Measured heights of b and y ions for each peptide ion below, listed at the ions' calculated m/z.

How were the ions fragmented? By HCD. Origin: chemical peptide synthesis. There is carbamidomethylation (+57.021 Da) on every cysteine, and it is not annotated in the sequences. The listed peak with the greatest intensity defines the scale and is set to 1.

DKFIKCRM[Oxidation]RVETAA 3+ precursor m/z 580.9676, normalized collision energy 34
(749.387, 1.000) = y12 2+; (675.853, 0.422) = y11 2+; (675.860, 0.422) = b10 2+; (244.129, 0.341) = b2; (619.311, 0.189) = y10 2+; (391.198, 0.157) = b3; (161.092, 0.136) = y2; (555.263, 0.056) = y9 2+
(740.382, 0.055) = b11 2+; (826.424, 0.051) = b13 2+; (504.282, 0.043) = b4; (475.248, 0.032) = y8 2+; (813.434, 0.031) = y13 2+; (790.905, 0.029) = b12 2+; (262.140, 0.026) = y3; (646.352, 0.023) = y6
(626.326, 0.019) = b9 2+

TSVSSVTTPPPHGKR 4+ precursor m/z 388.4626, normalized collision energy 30
(394.730, 1.000) = y7 2+; (346.204, 0.981) = y6 2+; (691.400, 0.573) = y6; (594.347, 0.545) = y5; (297.677, 0.305) = y5 2+; (788.453, 0.256) = y7; (263.489, 0.170) = y7 3+; (249.151, 0.154) = y4 2+
(175.119, 0.153) = y1; (189.087, 0.152) = b2; (360.235, 0.097) = y3; (497.294, 0.095) = y4; (445.254, 0.084) = y8 2+; (288.155, 0.028) = b3

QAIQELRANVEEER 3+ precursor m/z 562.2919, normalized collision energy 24
(686.844, 1.000) = y11 2+; (622.815, 0.804) = y10 2+; (743.386, 0.688) = y12 2+; (558.294, 0.585) = y9 2+; (501.752, 0.242) = y8 2+; (778.905, 0.174) = y13 2+; (200.103, 0.130) = b2; (313.187, 0.130) = b3
(304.162, 0.088) = y2; (661.315, 0.070) = y5; (433.204, 0.061) = y3; (775.358, 0.036) = y6; (846.395, 0.035) = y7; (175.119, 0.020) = y1; (683.372, 0.017) = b6; (331.161, 0.016) = y5 2+
(281.627, 0.013) = y4 2+; (570.288, 0.013) = b5

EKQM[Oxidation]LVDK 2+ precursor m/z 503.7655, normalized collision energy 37
(262.140, 1.000) = y2; (147.113, 0.792) = y1; (361.208, 0.217) = y3; (621.328, 0.163) = y5; (258.145, 0.151) = b2

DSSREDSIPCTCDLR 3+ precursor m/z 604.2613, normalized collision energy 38
(288.203, 1.000) = y2; (777.301, 0.877) = b7; (921.392, 0.729) = y7; (690.269, 0.627) = b6; (824.339, 0.478) = y6; (664.308, 0.388) = y5; (461.199, 0.257) = y7 2+; (175.119, 0.226) = y1
(890.385, 0.191) = b8; (575.242, 0.142) = b5; (563.261, 0.128) = y4; (403.230, 0.057) = y3; (446.199, 0.048) = b4; (1121.508, 0.044) = y9; (203.066, 0.040) = b2; (389.154, 0.031) = b7 2+
(412.673, 0.015) = y6 2+

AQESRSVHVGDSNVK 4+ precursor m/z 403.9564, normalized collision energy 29
(619.305, 1.000) = y6; (471.908, 0.658) = y13 3+; (718.373, 0.420) = y7; (514.594, 0.416) = y14 3+; (147.113, 0.335) = y1; (447.256, 0.219) = y4; (200.103, 0.160) = b2; (428.893, 0.141) = y12 3+
(428.220, 0.128) = y8 2+; (562.283, 0.126) = y5; (758.379, 0.085) = b7; (246.181, 0.084) = y2; (448.223, 0.083) = b8 2+; (684.319, 0.059) = b13 2+; (642.836, 0.054) = y12 2+; (359.690, 0.051) = y7 2+
(583.781, 0.049) = b11 2+; (707.358, 0.042) = y13 2+; (627.297, 0.036) = b12 2+; (572.279, 0.031) = b5; (526.268, 0.027) = b10 2+; (521.270, 0.025) = y10 2+; (497.757, 0.024) = b9 2+; (855.432, 0.024) = y8
(389.523, 0.015) = b11 3+; (895.438, 0.014) = b8; (360.224, 0.012) = y3

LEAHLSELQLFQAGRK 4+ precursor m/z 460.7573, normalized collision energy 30
(559.331, 1.000) = y5; (431.272, 0.694) = y4; (706.399, 0.608) = y6; (780.389, 0.474) = b7; (353.703, 0.297) = y6 2+; (147.113, 0.275) = y1; (819.484, 0.270) = y7; (638.854, 0.259) = y11 2+
(1021.531, 0.241) = b9; (243.134, 0.224) = b2; (447.240, 0.218) = b8 2+; (451.230, 0.209) = b4; (533.298, 0.205) = y14 3+; (511.269, 0.200) = b9 2+; (360.235, 0.192) = y3; (695.396, 0.192) = y12 2+
(576.313, 0.183) = y15 3+; (410.245, 0.173) = y7 2+; (509.619, 0.167) = y13 3+; (474.275, 0.163) = y8 2+; (893.473, 0.154) = b8; (530.817, 0.135) = y9 2+; (651.346, 0.129) = b6; (390.698, 0.116) = b7 2+
(947.542, 0.102) = y8; (564.314, 0.100) = b5; (595.338, 0.084) = y10 2+; (216.140, 0.080) = y4 2+; (280.169, 0.076) = y5 2+; (565.306, 0.068) = b15 3+; (567.811, 0.052) = b10 2+; (326.177, 0.031) = b6 2+

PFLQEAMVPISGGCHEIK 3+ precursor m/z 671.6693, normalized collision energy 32
(887.404, 1.000) = y8; (1097.541, 0.963) = y10; (817.391, 0.723) = b7; (686.351, 0.701) = b6; (549.274, 0.692) = y10 2+; (916.460, 0.407) = b8; (800.372, 0.391) = y7; (147.113, 0.338) = y1
(615.314, 0.329) = b5; (245.128, 0.301) = b2; (1000.488, 0.254) = y9; (743.350, 0.115) = y6; (358.213, 0.112) = b3; (486.271, 0.103) = b4

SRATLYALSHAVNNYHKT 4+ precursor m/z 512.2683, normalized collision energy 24
(529.309, 1.000) = b5; (677.847, 0.663) = y12 2+; (585.786, 0.491) = y10 2+; (642.328, 0.407) = y11 2+; (506.588, 0.354) = y13 3+; (416.225, 0.326) = b4; (542.270, 0.295) = y9 2+; (759.378, 0.228) = y13 2+
(692.373, 0.217) = b6; (452.234, 0.215) = y12 3+; (763.410, 0.215) = b7; (385.219, 0.158) = y3; (428.555, 0.157) = y11 3+; (382.208, 0.140) = b7 2+; (346.690, 0.114) = b6 2+; (749.892, 0.114) = b14 2+
(643.003, 0.109) = b17 3+; (473.741, 0.106) = y8 2+; (390.860, 0.105) = y10 3+; (248.160, 0.100) = y2; (120.066, 0.084) = y1; (361.849, 0.081) = y9 3+; (692.870, 0.080) = b13 2+; (635.849, 0.061) = b12 2+
(438.751, 0.052) = b8 2+; (550.796, 0.049) = b10 2+; (548.283, 0.049) = y4; (331.666, 0.042) = y5 2+; (438.222, 0.039) = y7 2+; (482.267, 0.038) = b9 2+; (876.494, 0.036) = b8; (500.264, 0.035) = b14 3+
(274.645, 0.031) = y4 2+; (776.369, 0.030) = y6; (946.474, 0.029) = y8; (265.158, 0.028) = b5 2+; (388.688, 0.026) = y6 2+; (662.326, 0.024) = y5; (875.437, 0.022) = y7; (963.526, 0.021) = b9
(208.616, 0.020) = b4 2+; (315.178, 0.015) = b3; (831.423, 0.013) = b15 2+; (544.283, 0.011) = y14 3+; (193.113, 0.008) = y3 2+; (244.140, 0.008) = b2

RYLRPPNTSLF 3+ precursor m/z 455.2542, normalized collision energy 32
(166.086, 1.000) = y1; (543.296, 0.885) = b9 2+; (599.838, 0.319) = b10 2+; (499.780, 0.129) = b8 2+; (449.256, 0.107) = b7 2+; (589.357, 0.036) = b4; (279.170, 0.032) = y2; (343.708, 0.025) = b5 2+
(433.256, 0.019) = b3; (295.182, 0.018) = b4 2+

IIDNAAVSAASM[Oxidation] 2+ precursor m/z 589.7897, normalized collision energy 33
(253.085, 1.000) = y2; (166.053, 0.826) = y1; (324.122, 0.251) = y3; (482.192, 0.195) = y5; (227.175, 0.120) = b2; (527.282, 0.112) = b5; (598.320, 0.090) = b6; (395.159, 0.065) = y4
(342.202, 0.052) = b3; (697.388, 0.029) = b7; (855.457, 0.019) = b9; (784.420, 0.018) = b8; (456.245, 0.011) = b4; (652.297, 0.010) = y7

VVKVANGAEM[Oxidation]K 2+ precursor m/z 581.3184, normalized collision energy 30
(482.250, 1.000) = y9 2+; (736.329, 0.459) = y7; (835.398, 0.438) = y8; (963.493, 0.230) = y9; (531.784, 0.222) = y10 2+; (426.307, 0.221) = b4; (294.148, 0.184) = y2; (665.292, 0.178) = y6
(199.144, 0.131) = b2; (147.113, 0.104) = y1; (327.239, 0.090) = b3